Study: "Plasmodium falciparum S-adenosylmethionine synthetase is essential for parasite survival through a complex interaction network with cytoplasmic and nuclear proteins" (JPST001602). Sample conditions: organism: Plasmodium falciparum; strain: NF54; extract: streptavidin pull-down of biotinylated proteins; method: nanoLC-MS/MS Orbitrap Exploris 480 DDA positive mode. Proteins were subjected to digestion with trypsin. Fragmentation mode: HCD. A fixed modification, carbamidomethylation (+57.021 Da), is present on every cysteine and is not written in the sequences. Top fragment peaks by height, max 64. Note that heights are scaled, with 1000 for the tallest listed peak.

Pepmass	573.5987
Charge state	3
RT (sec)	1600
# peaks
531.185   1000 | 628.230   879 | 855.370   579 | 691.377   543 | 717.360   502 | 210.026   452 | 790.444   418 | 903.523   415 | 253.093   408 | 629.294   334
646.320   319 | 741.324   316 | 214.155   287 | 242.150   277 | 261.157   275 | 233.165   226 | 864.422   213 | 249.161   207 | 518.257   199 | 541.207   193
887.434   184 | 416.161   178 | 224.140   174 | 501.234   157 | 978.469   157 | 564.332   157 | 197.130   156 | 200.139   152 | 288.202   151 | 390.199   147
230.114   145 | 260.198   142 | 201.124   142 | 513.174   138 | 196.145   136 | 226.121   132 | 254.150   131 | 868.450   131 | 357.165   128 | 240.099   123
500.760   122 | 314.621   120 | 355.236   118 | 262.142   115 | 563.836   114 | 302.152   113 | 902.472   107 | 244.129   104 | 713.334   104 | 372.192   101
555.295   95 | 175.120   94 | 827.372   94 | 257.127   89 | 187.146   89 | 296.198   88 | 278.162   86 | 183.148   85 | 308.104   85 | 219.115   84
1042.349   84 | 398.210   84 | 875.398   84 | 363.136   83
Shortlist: {"DHYDPLNFAQQENK": 0.99}
Mods: none
Calculated monoisotopic mass: 1717.7696 Da
Precursor error: +2.7 ppm
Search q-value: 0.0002
Observed mass: 1717.774 Da
Labelled peaks: 531.185 b4, 628.230 b5, 855.370 b7, 717.360 y6, 253.093 b2, 629.294 y5-NH3, 646.320 y5, 741.324 b6, 261.157 y2, 864.422 y7, 518.257 y4, 416.161 b3, 501.234 y4-NH3, 978.469 y8, 390.199 y3, 513.174 b4-H2O, 314.621 b5^2, 244.129 y2-NH3, 372.192 y3-H2O, 827.372 a7, 257.127 internal-QQ, 219.115 internal-FA